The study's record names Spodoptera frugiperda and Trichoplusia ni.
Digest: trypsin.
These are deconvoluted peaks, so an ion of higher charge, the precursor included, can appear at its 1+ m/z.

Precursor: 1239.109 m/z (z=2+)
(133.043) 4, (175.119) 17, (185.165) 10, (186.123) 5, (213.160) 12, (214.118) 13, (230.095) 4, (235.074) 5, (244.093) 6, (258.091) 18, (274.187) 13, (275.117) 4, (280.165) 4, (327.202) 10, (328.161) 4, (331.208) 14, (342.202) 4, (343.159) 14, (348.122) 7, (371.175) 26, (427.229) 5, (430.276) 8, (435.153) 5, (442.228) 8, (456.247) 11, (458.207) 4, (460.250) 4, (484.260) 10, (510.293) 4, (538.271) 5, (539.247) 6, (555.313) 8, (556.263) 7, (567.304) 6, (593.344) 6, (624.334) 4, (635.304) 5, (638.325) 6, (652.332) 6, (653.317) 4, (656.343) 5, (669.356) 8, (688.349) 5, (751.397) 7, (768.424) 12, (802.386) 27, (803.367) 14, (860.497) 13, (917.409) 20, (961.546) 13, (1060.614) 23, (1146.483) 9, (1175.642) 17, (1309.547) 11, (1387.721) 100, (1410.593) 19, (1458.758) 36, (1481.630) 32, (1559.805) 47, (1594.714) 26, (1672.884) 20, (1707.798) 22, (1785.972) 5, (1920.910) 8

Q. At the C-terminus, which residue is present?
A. R (arginine).

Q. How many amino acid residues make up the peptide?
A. Its length is 23 residues.

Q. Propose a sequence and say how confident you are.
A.
#1 AEM[Oxidation]SPC[Carbamidomethyl]LLTAPDDVTGPLYVGVR, secure

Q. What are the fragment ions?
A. [(1387.721, "y13"), (1559.805, "y15"), (1458.758, "y14"), (371.175, "internal PC[Carbamidomethyl]L"), (1060.614, "y10"), (1707.798, "b17-CH4SO"), (1672.884, "y16"), (258.091, "internal PC[Carbamidomethyl]"), (1175.642, "y11"), (175.119, "y1"), (331.208, "y3"), (274.187, "y2"), (961.546, "y9"), (860.497, "y8"), (484.260, "internal PC[Carbamidomethyl]LL"), (430.276, "y4"), (348.122, "b3"), (593.344, "y5"), (1785.972, "y17"), (656.343, "internal PC[Carbamidomethyl]LLTA"), (235.074, "internal M[Oxidation]S"), (435.153, "b4"), (458.207, "internal SPC[Carbamidomethyl]L"), (230.095, "internal PC[Carbamidomethyl]-CO"), (133.043, "immonium C(cam)")]

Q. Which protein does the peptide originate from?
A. Sortilin-related receptor (LOC118267786, A0A9R0D2J0, Spodoptera frugiperda), residues 2218 to 2240 (shared; other genes: 1).

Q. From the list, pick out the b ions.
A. b3 and b4.

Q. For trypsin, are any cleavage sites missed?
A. Missed cleavages: none.

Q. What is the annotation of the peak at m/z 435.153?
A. The ion at m/z 435.153 is b4, corresponding to the first 4 residues (AEMS), charge 1+.